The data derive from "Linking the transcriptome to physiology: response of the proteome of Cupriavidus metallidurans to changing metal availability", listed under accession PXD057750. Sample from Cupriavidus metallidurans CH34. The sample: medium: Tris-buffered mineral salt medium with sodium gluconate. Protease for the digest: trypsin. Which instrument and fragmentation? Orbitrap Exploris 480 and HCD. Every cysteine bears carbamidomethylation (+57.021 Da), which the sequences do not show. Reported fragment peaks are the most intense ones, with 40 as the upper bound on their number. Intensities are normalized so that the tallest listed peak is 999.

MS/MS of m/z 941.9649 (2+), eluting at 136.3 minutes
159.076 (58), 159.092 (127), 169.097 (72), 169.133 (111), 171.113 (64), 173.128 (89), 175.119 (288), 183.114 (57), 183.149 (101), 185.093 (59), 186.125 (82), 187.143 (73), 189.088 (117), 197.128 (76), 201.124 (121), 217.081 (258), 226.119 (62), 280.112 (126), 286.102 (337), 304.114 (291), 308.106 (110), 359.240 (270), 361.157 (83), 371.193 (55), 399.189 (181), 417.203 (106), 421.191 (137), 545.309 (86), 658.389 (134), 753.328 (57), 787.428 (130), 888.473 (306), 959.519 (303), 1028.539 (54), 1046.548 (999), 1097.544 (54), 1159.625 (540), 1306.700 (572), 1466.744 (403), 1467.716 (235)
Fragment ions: y1 +R at 175.119, y3 +AI at 359.240, y5 +AD at 545.309, y6 +L at 658.389, y7 +E at 787.428, y8 +T at 888.473, y9 +A at 959.519, y10 +S at 1046.548, y11 +L at 1159.625, y12 +F at 1306.700, y13 +C at 1466.744, b2 +SE at 217.081, b3 +S at 304.114, b4 +L at 417.203, y10-H2O at 1028.539, b3-H2O at 286.102, b4-H2O at 399.189, a2 at 189.088, internal SA at 159.076, internal SL-CO at 173.128, internal SL-H2O at 183.114, internal SL at 201.124, internal CF-CO at 280.112, internal CF at 308.106, internal SLC at 361.157, internal LADA at 371.193, internal LCF at 421.191
Sequence: SESLCFLSATELADAIR
Reliability: confident, 99%
Mass error: +0.5 ppm
Bonds covered: 13 of 16
Protein's organism: Cupriavidus metallidurans
Residues the ladder does not order: S1-E2, A13-D14, A15-I16